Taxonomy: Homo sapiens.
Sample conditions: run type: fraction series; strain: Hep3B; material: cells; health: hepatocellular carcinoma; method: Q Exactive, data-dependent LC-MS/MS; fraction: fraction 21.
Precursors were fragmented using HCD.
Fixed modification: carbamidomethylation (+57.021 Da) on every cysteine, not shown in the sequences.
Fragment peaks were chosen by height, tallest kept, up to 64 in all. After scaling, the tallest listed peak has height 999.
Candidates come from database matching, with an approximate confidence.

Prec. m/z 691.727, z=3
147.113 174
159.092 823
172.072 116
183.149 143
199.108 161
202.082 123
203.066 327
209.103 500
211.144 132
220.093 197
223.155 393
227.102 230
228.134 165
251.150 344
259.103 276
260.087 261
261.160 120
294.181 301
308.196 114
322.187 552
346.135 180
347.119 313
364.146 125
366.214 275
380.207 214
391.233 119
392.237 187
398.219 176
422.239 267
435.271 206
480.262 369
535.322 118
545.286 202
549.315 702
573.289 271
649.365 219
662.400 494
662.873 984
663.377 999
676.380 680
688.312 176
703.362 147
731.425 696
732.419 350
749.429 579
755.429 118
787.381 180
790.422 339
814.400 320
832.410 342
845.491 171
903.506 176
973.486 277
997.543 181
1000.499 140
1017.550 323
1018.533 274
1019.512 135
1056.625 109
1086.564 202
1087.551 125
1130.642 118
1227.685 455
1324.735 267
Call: AHILNISPPLNLNPVWFK
Conf.: very high
PTMs: none | Calculated monoisotopic mass: 2072.1571 Da | Intensity explained: 64% | From protein: Hydroxysteroid dehydrogenase-like protein 2 (HSDL2, Q6YN16) | Position in protein: 146-163 | Protein's organism: Homo sapiens | Residues the ladder does not order: A1-H2, P14-V15
Peak annotations:
147.113 174 y1
159.092 823 Imm-W
172.072 116 n/a
183.149 143 PL-CO internal
199.108 161 n/a
202.082 123 n/a
203.066 327 n/a
209.103 500 b2
211.144 132 PL internal
220.093 197 n/a
223.155 393 HI-CO internal
227.102 230 n/a
228.134 165 LN internal
251.150 344 HI internal
259.103 276 n/a
260.087 261 n/a
261.160 120 n/a
294.181 301 y2
308.196 114 PPL internal
322.187 552 b3
346.135 180 n/a
347.119 313 n/a
364.146 125 n/a
366.214 275 b7-H2O 2+
380.207 214 n/a
391.233 119 n/a
392.237 187 n/a
398.219 176 n/a
422.239 267 PPLN internal
435.271 206 b4
480.262 369 y3
535.322 118 PPLNL internal
545.286 202 n/a
549.315 702 b5
573.289 271 n/a
649.365 219 PPLNLN internal
662.400 494 b6
662.873 984 y11 2+
663.377 999 y11 2+ isotope
676.380 680 y5
688.312 176 n/a
703.362 147 n/a
731.425 696 b7-H2O
732.419 350 n/a
749.429 579 b7
755.429 118 n/a
787.381 180 n/a
790.422 339 y6
814.400 320 n/a
832.410 342 n/a
845.491 171 n/a
903.506 176 y7
973.486 277 n/a
997.543 181 n/a
1000.499 140 n/a
1017.550 323 y8
1018.533 274 n/a
1019.512 135 n/a
1056.625 109 b10
1086.564 202 n/a
1087.551 125 n/a
1130.642 118 y9
1227.685 455 y10
1324.735 267 y11